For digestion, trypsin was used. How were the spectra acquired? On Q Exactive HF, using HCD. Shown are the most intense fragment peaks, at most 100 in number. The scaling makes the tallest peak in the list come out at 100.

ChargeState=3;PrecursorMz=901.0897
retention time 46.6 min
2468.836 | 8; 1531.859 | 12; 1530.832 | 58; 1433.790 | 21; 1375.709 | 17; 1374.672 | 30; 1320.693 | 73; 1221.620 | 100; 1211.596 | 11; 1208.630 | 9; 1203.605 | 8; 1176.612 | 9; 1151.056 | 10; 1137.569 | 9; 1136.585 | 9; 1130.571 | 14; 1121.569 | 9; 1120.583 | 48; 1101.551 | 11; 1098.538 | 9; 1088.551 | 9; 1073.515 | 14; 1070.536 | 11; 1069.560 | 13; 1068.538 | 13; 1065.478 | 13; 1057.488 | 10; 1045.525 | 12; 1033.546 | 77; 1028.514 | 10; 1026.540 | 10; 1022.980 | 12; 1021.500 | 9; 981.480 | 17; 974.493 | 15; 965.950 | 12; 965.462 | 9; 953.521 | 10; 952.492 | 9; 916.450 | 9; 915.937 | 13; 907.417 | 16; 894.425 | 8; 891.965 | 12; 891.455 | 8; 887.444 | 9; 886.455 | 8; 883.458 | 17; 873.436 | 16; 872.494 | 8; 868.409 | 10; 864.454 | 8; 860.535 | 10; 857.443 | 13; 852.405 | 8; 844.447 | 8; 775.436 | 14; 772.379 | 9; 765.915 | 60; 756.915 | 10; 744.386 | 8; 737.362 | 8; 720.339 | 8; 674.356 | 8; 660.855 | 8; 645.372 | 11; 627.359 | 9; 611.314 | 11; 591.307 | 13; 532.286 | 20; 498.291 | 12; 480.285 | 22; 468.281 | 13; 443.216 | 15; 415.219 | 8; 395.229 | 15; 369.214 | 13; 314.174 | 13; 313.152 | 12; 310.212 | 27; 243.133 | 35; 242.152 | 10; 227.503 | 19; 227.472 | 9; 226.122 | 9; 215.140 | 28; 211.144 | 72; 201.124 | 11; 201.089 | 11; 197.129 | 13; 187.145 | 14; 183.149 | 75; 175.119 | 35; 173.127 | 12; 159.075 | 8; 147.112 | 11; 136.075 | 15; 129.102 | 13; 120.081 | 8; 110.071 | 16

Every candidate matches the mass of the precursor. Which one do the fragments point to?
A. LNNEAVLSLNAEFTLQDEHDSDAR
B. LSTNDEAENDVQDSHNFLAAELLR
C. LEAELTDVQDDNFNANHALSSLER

C fits best.

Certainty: 99%
Explained peaks:
110.07	immonium H
120.08	immonium F
175.12	y1
215.14	a2
243.13	b2
314.17	b3
415.22	a4
443.22	b4
591.31	y5
744.39	a7
772.38	b7
775.44	y7
907.42	y16-NH3^2+
915.94	y16^2+
965.46	y17^2+
981.48	b9-H2O
1022.98	y18^2+
1026.54	y9
1073.52	y19^2+
1211.60	y11